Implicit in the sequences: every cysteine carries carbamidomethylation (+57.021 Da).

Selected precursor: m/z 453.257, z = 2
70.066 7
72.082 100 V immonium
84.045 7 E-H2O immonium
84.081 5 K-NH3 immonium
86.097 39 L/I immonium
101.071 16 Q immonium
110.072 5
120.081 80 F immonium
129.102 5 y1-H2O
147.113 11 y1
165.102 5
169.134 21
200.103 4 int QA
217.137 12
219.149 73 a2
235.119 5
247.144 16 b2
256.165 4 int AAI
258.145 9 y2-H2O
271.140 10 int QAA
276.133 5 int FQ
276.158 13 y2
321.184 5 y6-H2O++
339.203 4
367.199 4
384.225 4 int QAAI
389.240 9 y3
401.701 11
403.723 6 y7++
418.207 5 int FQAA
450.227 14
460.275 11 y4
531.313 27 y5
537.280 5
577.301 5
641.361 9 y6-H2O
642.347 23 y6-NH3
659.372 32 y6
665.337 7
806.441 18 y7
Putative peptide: VFQAAIEK
Reliability: high, 99%
Competing matches: nothing close
Modifications: none; Molecular formula: C42H68N10O12

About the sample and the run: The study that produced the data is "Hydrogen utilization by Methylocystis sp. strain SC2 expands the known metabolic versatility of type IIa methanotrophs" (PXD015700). Sampled organism(s): Methylocystis hydrogenophila. The sample: strain: SC2; material: cells. Protease used: trypsin. What were the spectra measured on? Q Exactive.